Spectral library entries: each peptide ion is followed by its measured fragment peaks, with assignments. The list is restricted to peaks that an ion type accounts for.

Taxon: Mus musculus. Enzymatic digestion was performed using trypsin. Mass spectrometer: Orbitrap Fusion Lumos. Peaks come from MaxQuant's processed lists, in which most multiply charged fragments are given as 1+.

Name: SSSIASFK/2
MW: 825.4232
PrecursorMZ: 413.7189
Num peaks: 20
120.081 3 immonium F
129.102 7 y1-H2O
147.076 45 a2
147.113 5 y1
173.128 11 SI-CO internal
175.071 31 b2
201.123 2 SI internal
244.092 13 b3-H2O
294.181 13 y2
317.681 1 y6-H2O++
359.193 2 SSIA internal
381.213 14 y3
404.714 2 precursor-H2O++
434.239 2 y4-H2O
452.250 73 y4
565.334 22 y5
634.354 2 y6-H2O
652.366 100 y6
721.384 3 y7-H2O
739.399 23 y7
Probability correct: 0.99